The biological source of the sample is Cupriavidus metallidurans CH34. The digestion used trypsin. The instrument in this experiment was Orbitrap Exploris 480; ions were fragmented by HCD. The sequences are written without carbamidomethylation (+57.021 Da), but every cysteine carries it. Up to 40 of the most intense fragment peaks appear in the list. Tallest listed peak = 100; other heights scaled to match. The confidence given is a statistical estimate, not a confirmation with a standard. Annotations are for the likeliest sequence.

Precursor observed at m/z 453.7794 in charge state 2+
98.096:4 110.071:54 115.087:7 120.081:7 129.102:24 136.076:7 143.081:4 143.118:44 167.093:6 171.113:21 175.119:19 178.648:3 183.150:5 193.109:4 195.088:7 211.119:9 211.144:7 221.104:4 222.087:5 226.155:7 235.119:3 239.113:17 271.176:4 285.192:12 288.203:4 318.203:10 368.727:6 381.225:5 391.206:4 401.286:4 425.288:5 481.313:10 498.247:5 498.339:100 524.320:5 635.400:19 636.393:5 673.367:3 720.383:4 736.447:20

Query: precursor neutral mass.
(m/z − 1.00728) × 2 = 905.544 Da.

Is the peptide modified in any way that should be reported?
No reportable modification.

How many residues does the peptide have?
Its length is 8 residues.

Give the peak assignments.
y1 (175.12) | y2 (288.20) | y3 (401.29) | y4 (498.34) | y5 (635.40) | y5++ (318.20) | y6 (736.45) | y6++ (368.73) | b2 (171.11) | y2-NH3 (271.18) | y4-NH3 (481.31) | b4-H2O (391.21) | a2 (143.12) | int(PL-CO) (183.15) | int(TH-CO) (211.12) | int(PL) (211.14) | int(TH-H2O) (221.10) | int(HP) (235.12) | int(TH) (239.11) | immonium H (110.07)

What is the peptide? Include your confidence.
1) GITHPLIR - 99%

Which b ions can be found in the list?
b2.